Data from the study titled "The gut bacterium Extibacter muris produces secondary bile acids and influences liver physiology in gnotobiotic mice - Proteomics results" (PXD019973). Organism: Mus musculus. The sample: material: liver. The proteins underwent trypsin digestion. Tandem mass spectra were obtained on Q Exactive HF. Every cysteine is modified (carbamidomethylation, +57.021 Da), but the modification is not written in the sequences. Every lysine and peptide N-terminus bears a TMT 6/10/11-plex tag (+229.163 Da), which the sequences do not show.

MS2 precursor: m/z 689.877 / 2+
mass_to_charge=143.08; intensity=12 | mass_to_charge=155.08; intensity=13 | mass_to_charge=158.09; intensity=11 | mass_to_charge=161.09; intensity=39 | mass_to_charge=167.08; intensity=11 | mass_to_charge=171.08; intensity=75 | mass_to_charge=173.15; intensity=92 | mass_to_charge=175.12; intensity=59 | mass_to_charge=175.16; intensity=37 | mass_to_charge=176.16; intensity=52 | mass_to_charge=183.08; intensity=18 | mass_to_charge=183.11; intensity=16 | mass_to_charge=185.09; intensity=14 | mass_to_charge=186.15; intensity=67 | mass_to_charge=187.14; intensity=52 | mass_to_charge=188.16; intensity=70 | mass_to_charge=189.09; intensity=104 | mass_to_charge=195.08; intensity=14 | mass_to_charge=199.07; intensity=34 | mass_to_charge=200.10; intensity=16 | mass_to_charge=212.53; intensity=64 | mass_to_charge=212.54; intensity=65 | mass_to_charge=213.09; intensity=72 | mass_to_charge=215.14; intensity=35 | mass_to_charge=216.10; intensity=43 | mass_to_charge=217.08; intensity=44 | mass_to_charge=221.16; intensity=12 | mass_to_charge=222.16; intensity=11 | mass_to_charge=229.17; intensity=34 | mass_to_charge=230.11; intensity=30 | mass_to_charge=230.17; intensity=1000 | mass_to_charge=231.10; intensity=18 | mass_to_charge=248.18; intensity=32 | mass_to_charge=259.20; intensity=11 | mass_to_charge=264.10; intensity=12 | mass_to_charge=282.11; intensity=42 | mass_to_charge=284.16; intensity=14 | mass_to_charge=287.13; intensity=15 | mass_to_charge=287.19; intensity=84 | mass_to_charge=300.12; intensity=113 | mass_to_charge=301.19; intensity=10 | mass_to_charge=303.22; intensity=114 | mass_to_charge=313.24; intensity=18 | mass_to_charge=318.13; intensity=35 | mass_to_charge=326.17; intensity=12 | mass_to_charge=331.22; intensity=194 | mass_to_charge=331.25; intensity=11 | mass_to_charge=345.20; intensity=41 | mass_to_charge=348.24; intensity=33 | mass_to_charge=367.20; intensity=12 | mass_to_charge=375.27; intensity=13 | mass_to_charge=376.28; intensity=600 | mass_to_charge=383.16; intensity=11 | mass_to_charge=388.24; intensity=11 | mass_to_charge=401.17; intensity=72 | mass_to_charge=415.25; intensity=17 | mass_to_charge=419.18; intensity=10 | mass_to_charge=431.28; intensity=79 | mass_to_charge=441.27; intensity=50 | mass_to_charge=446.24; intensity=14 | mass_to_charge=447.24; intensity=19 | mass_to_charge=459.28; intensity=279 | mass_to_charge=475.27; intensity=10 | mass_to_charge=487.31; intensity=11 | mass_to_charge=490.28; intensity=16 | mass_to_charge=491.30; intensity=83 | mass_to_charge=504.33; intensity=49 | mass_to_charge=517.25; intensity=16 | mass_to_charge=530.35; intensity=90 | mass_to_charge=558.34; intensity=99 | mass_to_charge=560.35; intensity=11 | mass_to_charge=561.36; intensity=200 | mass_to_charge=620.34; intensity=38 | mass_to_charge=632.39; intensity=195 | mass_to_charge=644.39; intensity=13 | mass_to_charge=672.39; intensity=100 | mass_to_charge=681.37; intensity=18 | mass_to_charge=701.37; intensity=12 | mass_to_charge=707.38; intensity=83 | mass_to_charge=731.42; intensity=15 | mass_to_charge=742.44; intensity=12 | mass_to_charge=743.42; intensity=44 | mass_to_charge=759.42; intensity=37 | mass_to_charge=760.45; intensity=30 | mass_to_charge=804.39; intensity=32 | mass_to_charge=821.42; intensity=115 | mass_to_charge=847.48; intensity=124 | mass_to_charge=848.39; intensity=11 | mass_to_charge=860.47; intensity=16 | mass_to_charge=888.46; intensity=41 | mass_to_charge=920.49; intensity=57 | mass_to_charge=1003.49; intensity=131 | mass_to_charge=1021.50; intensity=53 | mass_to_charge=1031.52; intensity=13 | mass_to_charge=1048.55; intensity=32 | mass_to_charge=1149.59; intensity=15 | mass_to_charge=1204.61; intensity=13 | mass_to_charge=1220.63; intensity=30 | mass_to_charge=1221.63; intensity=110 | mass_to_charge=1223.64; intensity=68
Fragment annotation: 376.28: y1; 491.30: y2; 620.34: y3; 707.38: y4; 821.42: y5; 920.49: y6; 1048.55: y7; 331.22: b1; 459.28: b2; 558.34: b3; 672.39: b4; 759.42: b5; 888.46: b6; 1003.49: b7; 804.39: y5-NH3; 1031.52: y7-NH3; 441.27: b2-H2O; 303.22: a1; 431.28: a2; 530.35: a3; 644.39: a4; 731.42: a5; 860.47: a6; 681.37: p-NH3^2; 230.17: whole tag
Leading candidate: TQVNSEDK
Match confidence: fairly confident, 90%
Modifications: only the fixed ones; Matched intensity: 53%; Backbone bonds with an ion: 7 of 7; Cleavage: one end was not made by the enzyme; Order not fixed by the main ion series: none